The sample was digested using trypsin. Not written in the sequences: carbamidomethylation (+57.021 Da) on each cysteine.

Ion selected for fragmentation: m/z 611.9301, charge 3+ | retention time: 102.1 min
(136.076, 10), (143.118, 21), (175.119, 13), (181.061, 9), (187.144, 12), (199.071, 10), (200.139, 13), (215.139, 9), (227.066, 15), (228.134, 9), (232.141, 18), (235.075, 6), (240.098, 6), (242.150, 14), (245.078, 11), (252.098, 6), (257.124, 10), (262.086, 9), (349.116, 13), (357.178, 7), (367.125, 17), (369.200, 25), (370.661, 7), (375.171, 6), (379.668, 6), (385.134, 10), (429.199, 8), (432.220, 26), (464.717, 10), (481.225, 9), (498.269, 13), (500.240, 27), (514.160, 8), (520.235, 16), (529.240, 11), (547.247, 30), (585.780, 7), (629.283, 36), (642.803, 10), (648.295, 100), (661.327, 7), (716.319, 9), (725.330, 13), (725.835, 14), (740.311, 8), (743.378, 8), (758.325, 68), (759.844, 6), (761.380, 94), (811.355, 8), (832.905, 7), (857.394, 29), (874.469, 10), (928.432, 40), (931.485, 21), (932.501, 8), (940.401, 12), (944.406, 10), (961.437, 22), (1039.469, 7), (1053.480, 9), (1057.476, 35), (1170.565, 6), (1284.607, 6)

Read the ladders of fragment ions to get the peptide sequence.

Neutral mass 1832.768 Da (precursor m/z 611.9301, 3+).

y ladder from the C-terminus, baseline water + proton = 19.018:
y1 175.119: +156.101 = R
y2 232.141: +57.022 = G
y3 369.200: +137.059 = H
y4 500.240: +131.040 = M
y5 629.283: +129.043 = E
y6 758.325: +129.042 = E
y7 857.394: +99.069 = V
y8 928.432: +71.038 = A
y9 1057.476: +129.044 = E
y10 1170.565: +113.089 = L/I
y11 1284.607: +114.042 = N
Last y ion to MH+: 549.17 = residues left unassigned

The steps fix <549.17>NLEAVEEMHGR, where a mass stands for residues that they leave open. Mass does not tell L from I, so L stands for either.

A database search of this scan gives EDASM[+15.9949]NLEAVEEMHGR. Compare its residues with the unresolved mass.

549.17: EDASM[+15.9949], 549.174 by calculation
The whole peptide comes to 1832.767 Da, against 1832.768 measured.

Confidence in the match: high, 99%
Matched peaks: 175.119 (y1); 232.141 (y2); 369.200 (y3); 500.240 (y4); 629.283 (y5); 758.325 (y6); 379.668 (y6 2+); 857.394 (y7); 429.199 (y7 2+); 928.432 (y8); 464.717 (y8 2+); 1057.476 (y9); 529.240 (y9 2+); 1170.565 (y10); 585.780 (y10 2+); 1284.607 (y11); 642.803 (y11 2+); 716.319 (y12 2+); 759.844 (y13 2+); 245.078 (b2); 740.311 (y6-H2O); 370.661 (y6-H2O 2+); 1039.469 (y9-H2O); 520.235 (y9-H2O 2+); 227.066 (b2-H2O); 385.134 (b4-H2O); 200.139 (NL-CO internal); 228.134 (NL internal); 235.075 (SM[+15.9949] internal); 262.086 (M[+15.9949]N internal); 349.116 (SM[+15.9949]N internal); 357.178 (NLE internal); 375.171 (M[+15.9949]NL internal)
Likely co-fragmented peptide: IQQQYDQGLLTDQER [z=3] - 242.150 (b2); 432.220 (y3); 498.269 (b4); 547.247 (y4); 648.295 (y5); 661.327 (b5); 761.380 (y6); 874.469 (y7); 931.485 (y8); 961.437 (b8)